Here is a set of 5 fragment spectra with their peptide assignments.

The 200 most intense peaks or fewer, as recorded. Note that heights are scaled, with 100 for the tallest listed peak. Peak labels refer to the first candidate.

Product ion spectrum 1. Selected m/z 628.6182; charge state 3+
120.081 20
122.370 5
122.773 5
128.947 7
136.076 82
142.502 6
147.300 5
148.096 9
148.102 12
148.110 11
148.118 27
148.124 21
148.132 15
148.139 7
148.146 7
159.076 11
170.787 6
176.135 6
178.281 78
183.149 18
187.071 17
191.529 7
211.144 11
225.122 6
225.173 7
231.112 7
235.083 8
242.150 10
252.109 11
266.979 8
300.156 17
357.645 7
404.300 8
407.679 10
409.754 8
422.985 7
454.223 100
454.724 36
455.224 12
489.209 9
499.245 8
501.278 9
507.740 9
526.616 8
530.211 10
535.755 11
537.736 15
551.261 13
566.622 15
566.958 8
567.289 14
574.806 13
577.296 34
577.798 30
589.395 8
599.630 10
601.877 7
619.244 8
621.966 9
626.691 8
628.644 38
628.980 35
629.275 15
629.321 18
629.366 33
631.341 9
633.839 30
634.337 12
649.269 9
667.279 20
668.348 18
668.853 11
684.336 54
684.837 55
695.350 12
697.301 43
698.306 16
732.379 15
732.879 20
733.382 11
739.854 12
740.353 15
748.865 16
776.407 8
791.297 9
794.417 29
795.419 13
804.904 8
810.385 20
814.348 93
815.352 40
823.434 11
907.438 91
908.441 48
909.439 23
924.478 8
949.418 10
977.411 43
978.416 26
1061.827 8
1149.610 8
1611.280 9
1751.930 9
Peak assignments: y6 = 697.301, y7 +L = 810.385, y8 +P = 907.438, y8^2 = 454.223, y9^2 +Y = 535.755, b2 +NH = 252.109, b7 = 667.279, b8 +F = 814.348, b8^2 = 407.679, b9 +Y = 977.411, b9^2 = 489.209, b10^2 +P = 537.736, b2-17 = 235.083, b7-18 = 649.269, a9 = 949.418, immonium F = 120.081, immonium Y = 136.076, y8^2 isotope = 454.724, y8^2 2nd isotope = 455.224, y6 isotope = 698.306, b8 isotope = 815.352, y8 isotope = 908.441, y8 2nd isotope = 909.439, b9 isotope = 978.416
Proposed sequence: NHGVDSGFYPLGSC[+71.0371]TMK 90%

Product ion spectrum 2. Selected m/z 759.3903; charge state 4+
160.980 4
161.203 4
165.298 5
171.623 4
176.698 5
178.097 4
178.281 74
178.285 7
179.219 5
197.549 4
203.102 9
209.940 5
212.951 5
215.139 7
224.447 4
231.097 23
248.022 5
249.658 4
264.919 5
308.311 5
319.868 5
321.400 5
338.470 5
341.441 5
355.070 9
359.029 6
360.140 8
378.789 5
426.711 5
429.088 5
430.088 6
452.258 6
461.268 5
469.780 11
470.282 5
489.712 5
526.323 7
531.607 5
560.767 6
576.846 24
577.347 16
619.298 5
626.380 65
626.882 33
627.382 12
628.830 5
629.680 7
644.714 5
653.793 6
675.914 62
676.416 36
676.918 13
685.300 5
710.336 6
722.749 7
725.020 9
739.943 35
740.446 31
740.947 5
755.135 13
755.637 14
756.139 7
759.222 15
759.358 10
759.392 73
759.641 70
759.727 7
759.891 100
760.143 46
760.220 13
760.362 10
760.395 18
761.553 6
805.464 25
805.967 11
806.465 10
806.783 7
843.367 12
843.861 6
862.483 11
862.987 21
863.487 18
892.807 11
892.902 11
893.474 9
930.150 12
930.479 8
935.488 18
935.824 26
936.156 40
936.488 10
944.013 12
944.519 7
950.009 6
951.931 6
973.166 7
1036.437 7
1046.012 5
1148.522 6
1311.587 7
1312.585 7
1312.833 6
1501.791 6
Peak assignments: y8^2 = 469.780, y9^2 +I = 526.323, y10^2 +T = 576.846, y11^2 +V = 626.380, y12^2 +V = 675.914, y13^2 +Q = 739.943, y14^2 +M = 805.464, y15^2 +N = 862.483, y16^2 +Y = 944.013, y16^3 = 629.680, y23^3 = 935.488, b2 +TE = 231.097, b3 +E = 360.140, b9 = 1148.522, b10 +Y = 1311.587, y8-17^2 = 461.268, a2 = 203.102, precursor-17^4 = 755.135, precursor^4 = 759.392, internal TI = 215.139, y8^2 isotope = 470.282, y10^2 isotope = 577.347, y11^2 isotope = 626.882, y11^2 2nd isotope = 627.382, y12^2 isotope = 676.416, y12^2 2nd isotope = 676.918, y13^2 isotope = 740.446, y13^2 2nd isotope = 740.947, precursor^4 isotope = 759.641, precursor^4 2nd isotope = 759.891, precursor^4 3rd isotope = 760.143, y14^2 isotope = 805.967, y14^2 2nd isotope = 806.465, y15^2 isotope = 862.987, y15^2 2nd isotope = 863.487, y23^3 isotope = 935.824, y23^3 2nd isotope = 936.156, y23^3 3rd isotope = 936.488, y16^2 isotope = 944.519, b10 isotope = 1312.585
Proposed sequence: TEEEEFRNIYNMQVVTIPTNRPVVR 90%
Calculated monoisotopic mass: 3033.5342 Da; Matched intensity: 66%; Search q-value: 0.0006

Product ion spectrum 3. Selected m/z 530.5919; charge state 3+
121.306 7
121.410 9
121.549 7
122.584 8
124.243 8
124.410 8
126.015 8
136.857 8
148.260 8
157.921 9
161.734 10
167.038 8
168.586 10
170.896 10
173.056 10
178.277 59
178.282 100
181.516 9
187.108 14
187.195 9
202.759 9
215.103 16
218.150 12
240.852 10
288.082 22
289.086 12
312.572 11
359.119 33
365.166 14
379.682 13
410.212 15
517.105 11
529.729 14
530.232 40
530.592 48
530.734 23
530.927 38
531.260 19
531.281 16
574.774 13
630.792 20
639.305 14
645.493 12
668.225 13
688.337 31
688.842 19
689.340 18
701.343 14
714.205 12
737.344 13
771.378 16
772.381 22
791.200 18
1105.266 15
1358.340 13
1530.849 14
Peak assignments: y2 +AK = 218.150, y7^2 = 410.212, y10^2 +VDD = 574.774, y12^2 +VQ = 688.337, b2 +VD = 215.103, y13-17^2 = 737.344, a2 = 187.108, precursor^3 = 530.592, precursor^3 isotope = 530.927, precursor^3 2nd isotope = 531.260, y12^2 isotope = 688.842, y12^2 2nd isotope = 689.340
Proposed sequence: VDVQVDDGFM[Oxidation]HIAK 90%
Calculated monoisotopic mass: 1588.7555 Da; Matched intensity: 26%; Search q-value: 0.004

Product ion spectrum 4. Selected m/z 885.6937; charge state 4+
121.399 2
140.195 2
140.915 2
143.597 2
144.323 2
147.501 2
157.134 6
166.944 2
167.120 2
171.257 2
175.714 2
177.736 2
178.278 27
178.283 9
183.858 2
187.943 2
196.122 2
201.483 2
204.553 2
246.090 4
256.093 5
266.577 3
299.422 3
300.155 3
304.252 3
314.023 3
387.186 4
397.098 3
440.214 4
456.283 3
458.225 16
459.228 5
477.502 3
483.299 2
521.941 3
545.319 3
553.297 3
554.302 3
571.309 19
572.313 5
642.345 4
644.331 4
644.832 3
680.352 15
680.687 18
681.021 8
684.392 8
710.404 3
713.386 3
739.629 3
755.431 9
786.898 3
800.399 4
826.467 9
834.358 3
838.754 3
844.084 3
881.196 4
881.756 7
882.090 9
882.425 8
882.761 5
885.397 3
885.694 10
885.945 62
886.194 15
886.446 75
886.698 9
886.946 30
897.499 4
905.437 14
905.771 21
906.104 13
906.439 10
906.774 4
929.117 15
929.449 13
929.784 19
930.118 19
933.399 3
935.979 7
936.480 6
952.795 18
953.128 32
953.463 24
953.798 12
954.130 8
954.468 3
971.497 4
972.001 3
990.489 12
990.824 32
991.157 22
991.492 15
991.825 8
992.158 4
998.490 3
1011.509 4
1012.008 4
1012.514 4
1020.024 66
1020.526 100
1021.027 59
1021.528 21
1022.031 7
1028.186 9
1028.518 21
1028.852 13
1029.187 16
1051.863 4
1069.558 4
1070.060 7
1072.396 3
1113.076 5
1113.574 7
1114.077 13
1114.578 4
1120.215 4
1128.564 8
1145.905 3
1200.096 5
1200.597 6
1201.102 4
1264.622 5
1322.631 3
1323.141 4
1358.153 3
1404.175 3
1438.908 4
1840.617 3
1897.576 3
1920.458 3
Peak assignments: y11^2 = 644.331, y14^2 +AVD = 786.898, y18^2 = 935.979, y19^2 +A = 971.497, y20^2 +P = 1020.024, y20^3 = 680.352, y21^2 +V = 1069.558, y22^2 +S = 1113.076, y23^2 +C[+71.0371] = 1200.096, y23^3 = 800.399, y24^2 +E = 1264.622, y25^3 +D = 881.756, y26^3 +A = 905.437, y27^3 +A = 929.117, y28^3 +A = 952.795, y29^3 +I = 990.489, y30^3 +I = 1028.186, y31^3 +A = 1051.863, b3 +ALD = 300.155, b4 +S = 387.186, b5 +A = 458.225, b6 +I = 571.309, b7 +I = 684.392, b8 +A = 755.431, b9 +A = 826.467, b10 +A = 897.499, y20-17^2 = 1011.509, b2-18 = 167.120, b5-18 = 440.214, b6-18 = 553.297, a2 = 157.134, precursor-18^4 = 881.196, precursor^4 = 885.694, b5 isotope = 459.228, b6 isotope = 572.313, y11^2 isotope = 644.832, y20^3 isotope = 680.687, y20^3 2nd isotope = 681.021, y25^3 isotope = 882.090, y25^3 2nd isotope = 882.425, y25^3 3rd isotope = 882.761, y26^3 isotope = 905.771, y26^3 2nd isotope = 906.104, y26^3 3rd isotope = 906.439, y27^3 isotope = 929.449, y27^3 2nd isotope = 929.784, y27^3 3rd isotope = 930.118, y18^2 isotope = 936.480, y28^3 isotope = 953.128, y28^3 2nd isotope = 953.463, y28^3 3rd isotope = 953.798, y19^2 isotope = 972.001, y29^3 isotope = 990.824, y29^3 2nd isotope = 991.157, y29^3 3rd isotope = 991.492, y20-17^2 isotope = 1012.008, y20-17^2 2nd isotope = 1012.514, y20^2 isotope = 1020.526, y20^2 2nd isotope = 1021.027, y20^2 3rd isotope = 1021.528, y30^3 isotope = 1028.518, y30^3 2nd isotope = 1028.852, y30^3 3rd isotope = 1029.187, y21^2 isotope = 1070.060, y22^2 isotope = 1113.574, y22^2 2nd isotope = 1114.077, y22^2 3rd isotope = 1114.578, y23^2 isotope = 1200.597, y23^2 2nd isotope = 1201.102
Proposed sequence: ALDSAIIAAADEC[+71.0371]SVPAGGALAVDRHEFAASVTNR 90%

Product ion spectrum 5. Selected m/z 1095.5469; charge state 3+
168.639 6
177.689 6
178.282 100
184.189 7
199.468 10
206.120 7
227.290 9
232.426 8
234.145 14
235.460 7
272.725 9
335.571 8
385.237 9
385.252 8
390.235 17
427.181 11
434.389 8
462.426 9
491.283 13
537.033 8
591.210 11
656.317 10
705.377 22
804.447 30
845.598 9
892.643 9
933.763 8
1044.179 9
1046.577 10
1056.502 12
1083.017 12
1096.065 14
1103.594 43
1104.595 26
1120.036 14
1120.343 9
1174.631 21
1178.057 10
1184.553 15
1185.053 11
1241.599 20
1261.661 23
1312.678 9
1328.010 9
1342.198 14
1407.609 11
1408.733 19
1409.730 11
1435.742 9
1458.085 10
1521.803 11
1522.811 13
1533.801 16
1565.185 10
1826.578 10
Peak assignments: y2 +SK = 234.145, y4 +GV = 390.235, y5 +T = 491.283, y7 +DV = 705.377, y8 +V = 804.447, y10 +EI = 1046.577, y11 +G = 1103.594, y12 +A = 1174.631, y13 +S = 1261.661, y14 +F = 1408.733, y15 +I = 1521.803, b13 = 1407.609, b21^2 = 1120.036, b22^2 +E = 1184.553, b20-17^2 = 1083.017, y11 isotope = 1104.595, b22^2 isotope = 1185.053, y14 isotope = 1409.730, y15 isotope = 1522.811
Proposed sequence: GVEMDAYEVGQEVKVEIFSAGEIVDVTGVSK 90%
Calculated monoisotopic mass: 3283.6170 Da; Matched intensity: 43%; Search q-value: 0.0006

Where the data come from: This sample is of Bacillus subtilis subsp. subtilis str. 168 origin. The protease here was trypsin. For these measurements the instrument was Orbitrap Fusion Lumos.